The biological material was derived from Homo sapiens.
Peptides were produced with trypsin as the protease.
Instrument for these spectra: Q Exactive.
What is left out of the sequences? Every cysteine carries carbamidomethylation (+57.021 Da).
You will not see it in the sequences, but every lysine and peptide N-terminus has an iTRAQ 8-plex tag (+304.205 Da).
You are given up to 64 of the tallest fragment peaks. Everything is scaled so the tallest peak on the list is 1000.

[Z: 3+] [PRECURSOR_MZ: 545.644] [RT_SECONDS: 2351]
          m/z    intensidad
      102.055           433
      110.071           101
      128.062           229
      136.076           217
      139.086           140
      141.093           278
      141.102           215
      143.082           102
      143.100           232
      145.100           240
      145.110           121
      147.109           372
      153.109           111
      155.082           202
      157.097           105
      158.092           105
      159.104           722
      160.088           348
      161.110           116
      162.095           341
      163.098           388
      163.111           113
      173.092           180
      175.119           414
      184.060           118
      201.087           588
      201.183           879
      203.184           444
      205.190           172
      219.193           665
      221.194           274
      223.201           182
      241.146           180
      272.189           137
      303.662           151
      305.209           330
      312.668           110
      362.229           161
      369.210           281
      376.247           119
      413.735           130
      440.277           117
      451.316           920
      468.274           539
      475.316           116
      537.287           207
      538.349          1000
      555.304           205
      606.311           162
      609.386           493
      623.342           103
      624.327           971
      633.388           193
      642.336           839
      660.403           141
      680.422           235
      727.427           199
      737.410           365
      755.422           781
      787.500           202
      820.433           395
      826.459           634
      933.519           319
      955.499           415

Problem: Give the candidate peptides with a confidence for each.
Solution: YSSLAEAASK, almost certain, 99%

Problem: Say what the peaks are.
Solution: immonium E 102.055; immonium Y 136.076; intact tag 305.209; a1 440.277; y1 451.316; b1 468.274; y2 538.349; b2 555.304; y3 609.386; b3-H2O 624.327; b3 642.336; y4 680.422; a4 727.427; b4-H2O 737.410; b4 755.422; b5 826.459; b6 955.499

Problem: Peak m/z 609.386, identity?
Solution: That peak, m/z 609.386, is y3: the last 3 residues (ASK), charge 1+.

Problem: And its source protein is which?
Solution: Carbonic anhydrase 1 (CA1, P00915), residues 129 to 138.